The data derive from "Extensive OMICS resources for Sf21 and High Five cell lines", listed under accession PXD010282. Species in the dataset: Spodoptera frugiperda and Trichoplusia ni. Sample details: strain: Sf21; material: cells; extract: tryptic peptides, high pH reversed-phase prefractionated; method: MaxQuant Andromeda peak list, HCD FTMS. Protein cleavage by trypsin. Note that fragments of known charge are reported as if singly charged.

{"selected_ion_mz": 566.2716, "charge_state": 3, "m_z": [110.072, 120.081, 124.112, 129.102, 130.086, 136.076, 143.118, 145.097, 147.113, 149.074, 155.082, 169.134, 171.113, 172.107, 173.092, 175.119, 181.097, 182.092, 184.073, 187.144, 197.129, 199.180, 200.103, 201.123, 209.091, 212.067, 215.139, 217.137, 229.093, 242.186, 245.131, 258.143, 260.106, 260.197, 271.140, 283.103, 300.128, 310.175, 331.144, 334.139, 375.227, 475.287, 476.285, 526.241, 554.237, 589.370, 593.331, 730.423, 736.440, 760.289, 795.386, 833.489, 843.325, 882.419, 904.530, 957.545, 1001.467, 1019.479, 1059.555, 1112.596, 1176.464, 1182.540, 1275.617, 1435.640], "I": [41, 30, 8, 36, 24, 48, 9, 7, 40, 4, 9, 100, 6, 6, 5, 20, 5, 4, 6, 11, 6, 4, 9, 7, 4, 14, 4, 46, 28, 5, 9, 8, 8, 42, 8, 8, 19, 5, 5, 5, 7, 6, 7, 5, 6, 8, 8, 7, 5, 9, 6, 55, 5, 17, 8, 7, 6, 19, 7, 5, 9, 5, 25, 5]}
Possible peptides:
#1 LMQAAYHSSDAFDLK [99%]
Modified residues: none
Chemical formula: C75H113N19O24S
Monoisotopic mass: 1695.7927 Da
Cleavages seen: 9 of 14
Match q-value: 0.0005
Residues the ladder does not order: L1-M2, Q3-A5, S9-D10, A11-F12
Peak labels: [(110.072, "Imm-H"), (120.081, "Imm-F"), (129.102, "y1-H2O"), (130.086, "y1-NH3"), (136.076, "Imm-Y"), (147.113, "y1"), (217.137, "a2"), (242.186, "y2-H2O"), (245.131, "b2"), (260.197, "y2"), (271.140, "internal QAA"), (331.144, "internal MQA"), (334.139, "internal DAF"), (375.227, "y3"), (593.331, "y5"), (795.386, "y7"), (882.419, "y8"), (1001.467, "y9-H2O"), (1019.479, "y9"), (1182.540, "y10"), (1435.640, "y13-NH3")]